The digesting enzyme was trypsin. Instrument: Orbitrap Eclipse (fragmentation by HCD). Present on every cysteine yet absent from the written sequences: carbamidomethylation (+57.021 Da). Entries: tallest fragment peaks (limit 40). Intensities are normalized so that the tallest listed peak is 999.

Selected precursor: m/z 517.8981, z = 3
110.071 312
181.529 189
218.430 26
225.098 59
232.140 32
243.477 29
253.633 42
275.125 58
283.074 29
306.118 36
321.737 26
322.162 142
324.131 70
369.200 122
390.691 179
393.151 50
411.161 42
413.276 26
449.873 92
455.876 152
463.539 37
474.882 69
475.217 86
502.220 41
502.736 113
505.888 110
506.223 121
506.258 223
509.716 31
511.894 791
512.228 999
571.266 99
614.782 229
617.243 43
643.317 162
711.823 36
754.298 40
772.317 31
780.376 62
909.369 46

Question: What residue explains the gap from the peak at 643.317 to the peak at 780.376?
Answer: The spacing of 137.059 matches histidine (H), whose residue mass is 137.059.

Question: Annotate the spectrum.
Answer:
ion	m/z
y2 +RG	232.140
y3 +H	369.200
y4 +H	506.258
y4^2	253.633
y5 +H	643.317
y5^2	322.162
y6 +H	780.376
y6^2	390.691
y8^2 +SH	502.736
y9^2 +H	571.266
y10^2 +S	614.782
y11^3 +H	455.876
y12^2 +G	711.823
y12^3	474.882
b3 +EGH	324.131
b4 +S	411.161
b7 +HSH	772.317
b8 +H	909.369
b3-18	306.118
b4-18	393.151
b6-18	617.243
b7-18	754.298
precursor-18^3	511.894
int(HS)	225.098
int(HH)	275.125
imm(H)	110.071
y12^3 13C	475.217
precursor-18^3 13C	512.228

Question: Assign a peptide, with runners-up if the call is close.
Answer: EGHSHSHHHHHRG
P(correct): 99%